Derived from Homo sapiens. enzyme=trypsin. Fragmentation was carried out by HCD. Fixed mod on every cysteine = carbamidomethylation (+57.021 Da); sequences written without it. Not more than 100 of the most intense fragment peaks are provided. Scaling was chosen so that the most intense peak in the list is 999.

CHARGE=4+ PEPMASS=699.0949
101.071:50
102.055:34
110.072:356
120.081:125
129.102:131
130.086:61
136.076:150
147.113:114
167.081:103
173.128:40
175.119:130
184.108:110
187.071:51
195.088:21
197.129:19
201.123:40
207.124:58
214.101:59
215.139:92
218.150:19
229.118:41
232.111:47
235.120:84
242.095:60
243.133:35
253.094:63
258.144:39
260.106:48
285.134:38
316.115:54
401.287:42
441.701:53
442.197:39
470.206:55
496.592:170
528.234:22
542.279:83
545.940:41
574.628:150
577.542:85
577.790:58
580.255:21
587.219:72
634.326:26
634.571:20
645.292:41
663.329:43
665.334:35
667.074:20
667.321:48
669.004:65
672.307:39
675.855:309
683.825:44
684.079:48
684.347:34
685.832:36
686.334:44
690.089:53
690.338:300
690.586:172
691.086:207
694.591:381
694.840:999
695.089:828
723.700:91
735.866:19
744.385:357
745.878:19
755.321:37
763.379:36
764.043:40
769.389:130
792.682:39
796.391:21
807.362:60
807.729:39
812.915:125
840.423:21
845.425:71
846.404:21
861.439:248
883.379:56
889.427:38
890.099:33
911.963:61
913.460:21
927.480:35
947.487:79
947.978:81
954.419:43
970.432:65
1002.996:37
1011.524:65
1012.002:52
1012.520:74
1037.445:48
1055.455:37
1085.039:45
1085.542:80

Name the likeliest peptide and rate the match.
QMLDHFQATPHHGVYSREEELLR (prob. 0.99)

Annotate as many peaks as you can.
* 175.119 = y1
* 401.287 = y3
* 675.855 = y11²⁺
* 744.385 = y12²⁺
* 496.592 = y12³⁺
* 812.915 = y13²⁺
* 542.279 = y13³⁺
* 861.439 = y14²⁺
* 574.628 = y14³⁺
* 911.963 = y15²⁺
* 947.487 = y16²⁺
* 1085.039 = y18²⁺
* 723.700 = y18³⁺
* 769.389 = y19³⁺
* 807.729 = y20³⁺
* 845.425 = y21³⁺
* 260.106 = b2
* 735.866 = y12-NH3²⁺
* 1002.996 = y17-NH3²⁺
* 242.095 = b2-H2O
* 470.206 = b4-H2O
* 755.321 = b6-NH3
* 883.379 = b7-NH3
* 441.701 = b7-H2O²⁺
* 442.197 = b7-NH3²⁺
* 954.419 = b8-NH3
* 1055.455 = b9-NH3
* 528.234 = b9-NH3²⁺
* 645.292 = b11-NH3²⁺
* 101.071 = a1
* 232.111 = a2
* 694.591 = precursor-H2O⁴⁺
* 694.840 = precursor-NH3⁴⁺
* 195.088 = int. HG
* 201.123 = int. LD-CO
* 207.124 = int. PH-CO
* 215.139 = int. EL-CO
* 229.118 = int. LD
* 235.120 = int. PH
* 243.133 = int. EL
* 253.094 = int. DH
* 285.134 = int. HF
* 102.055 = immonium E
* 110.072 = immonium H
* 120.081 = immonium F
* 136.076 = immonium Y
* 695.089 = precursor-NH3⁴⁺+i
* 1085.542 = y18²⁺+i

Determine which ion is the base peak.
The ion precursor-NH3⁴⁺ gives the peak at m/z 694.840; it corresponds to the whole peptide after loss of ammonia.

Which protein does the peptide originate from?
Dipeptidyl peptidase 9 (DPP9, Q86TI2), residues 107 to 129.